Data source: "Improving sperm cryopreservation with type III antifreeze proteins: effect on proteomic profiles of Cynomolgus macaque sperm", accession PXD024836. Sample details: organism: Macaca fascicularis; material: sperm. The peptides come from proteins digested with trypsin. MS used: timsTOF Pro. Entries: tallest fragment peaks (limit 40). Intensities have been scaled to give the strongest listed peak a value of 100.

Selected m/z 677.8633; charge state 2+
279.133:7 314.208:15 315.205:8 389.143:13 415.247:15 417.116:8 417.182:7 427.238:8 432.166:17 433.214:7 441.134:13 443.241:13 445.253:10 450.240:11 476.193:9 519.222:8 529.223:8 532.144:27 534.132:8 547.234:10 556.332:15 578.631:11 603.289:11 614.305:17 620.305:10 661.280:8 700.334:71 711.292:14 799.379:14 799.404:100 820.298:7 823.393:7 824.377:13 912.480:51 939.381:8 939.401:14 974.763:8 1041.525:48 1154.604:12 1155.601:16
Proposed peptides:
* SILEIVSYFQR (65%)
* SIIEIVSYFQR (30%)
Precursor neutral mass: 1353.712 Da
Fragment annotation (best match): y3 = 450.240, y5 = 700.334, y6 = 799.404, y7 = 912.480, y8 = 1041.525, y9 = 1154.604, b3 = 314.208, b4 = 443.241, b5 = 556.332, y3-NH3 = 433.214, a4 = 415.247, y9 isotope = 1155.601